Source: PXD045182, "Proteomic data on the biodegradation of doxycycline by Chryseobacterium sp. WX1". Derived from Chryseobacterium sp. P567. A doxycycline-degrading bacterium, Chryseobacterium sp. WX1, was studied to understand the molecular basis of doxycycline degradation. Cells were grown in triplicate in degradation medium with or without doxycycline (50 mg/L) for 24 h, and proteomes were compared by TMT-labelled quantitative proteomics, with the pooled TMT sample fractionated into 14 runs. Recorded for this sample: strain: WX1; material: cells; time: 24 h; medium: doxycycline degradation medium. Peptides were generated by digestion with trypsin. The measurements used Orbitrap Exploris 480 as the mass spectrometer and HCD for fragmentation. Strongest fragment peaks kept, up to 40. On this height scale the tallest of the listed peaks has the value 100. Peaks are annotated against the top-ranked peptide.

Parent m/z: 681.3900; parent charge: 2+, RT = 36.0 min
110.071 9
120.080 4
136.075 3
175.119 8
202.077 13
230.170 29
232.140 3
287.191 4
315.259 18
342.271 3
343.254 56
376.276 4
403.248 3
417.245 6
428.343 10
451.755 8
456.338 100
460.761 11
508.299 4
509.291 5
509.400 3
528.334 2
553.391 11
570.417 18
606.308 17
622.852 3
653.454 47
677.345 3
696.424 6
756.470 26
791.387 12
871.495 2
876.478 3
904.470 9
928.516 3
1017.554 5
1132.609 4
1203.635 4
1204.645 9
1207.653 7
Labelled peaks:
* 175.12 = y1 +R
* 232.14 = y2 +G
* 756.47 = y7
* 871.50 = y8 +N[+0.9840]
* 928.52 = y9 +G
* 287.19 = b1 +[+229.1629]-G
* 606.31 = b4 +FGN[+0.9840]
* 677.35 = b5 +A
* 791.39 = b6 +N
* 904.47 = b7 +I
* 1017.55 = b8 +I
* 876.48 = a7
* 120.08 = immonium F
* 230.17 = cleaved tag
ID: [+229.1629]-GFGN[+0.9840]ANIILGR
Confidence in the match: very high
Modifications: a TMT 6/10/11-plex tag on the N-terminus and deamidation on N4
Theoretical neutral mass: 1360.7666 Da
Mass error: -0.8 ppm
Matched intensity: 26%
Backbone bonds with an ion: 10 of 10